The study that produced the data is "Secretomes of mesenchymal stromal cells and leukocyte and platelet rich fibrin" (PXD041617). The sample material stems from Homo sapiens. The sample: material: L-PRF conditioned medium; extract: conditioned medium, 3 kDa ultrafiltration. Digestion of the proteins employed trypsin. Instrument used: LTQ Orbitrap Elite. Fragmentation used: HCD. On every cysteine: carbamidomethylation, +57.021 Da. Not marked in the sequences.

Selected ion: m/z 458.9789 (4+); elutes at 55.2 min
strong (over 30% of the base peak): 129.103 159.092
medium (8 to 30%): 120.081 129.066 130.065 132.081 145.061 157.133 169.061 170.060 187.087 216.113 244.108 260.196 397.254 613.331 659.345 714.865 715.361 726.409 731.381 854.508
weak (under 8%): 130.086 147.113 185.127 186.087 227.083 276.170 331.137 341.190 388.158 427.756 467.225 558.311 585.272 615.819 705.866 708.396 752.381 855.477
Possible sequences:
  SGWGQSDNFKLTDHLK	0.99
Calculated mass: 1831.8853 Da | Mass error: +0.6 ppm | Matched intensity: 69% | Protein match: Haptoglobin-related protein (HPR, P00739) | Observed mass: 1831.886 Da | Termini: one end was not made by the enzyme | Residues the ladder does not order: S1-G2, N8-F9, T12-D13
Marked peaks: immonium W (159.092) | y1-H2O (129.103) | y11^2 (659.345) | y6 (726.409) | y3 (397.254) | y5 (613.331) | immonium F (120.081) | b2 (145.061) | int. GW (244.108) | y7 (854.508) | y12-NH3^2 13C (715.361) | int. GW-CO (216.113) | y12-NH3^2 (714.865) | y2 (260.196) | y1 (147.113) | y6-H2O (708.396) | int. GQ (186.087) | y1-NH3 (130.086) | b3 (331.137) | int. LTDH (467.225) | y7^2 (427.756) | b4 (388.158) | y10^2 (615.819) | y9^2 (558.311) | int. FK (276.170)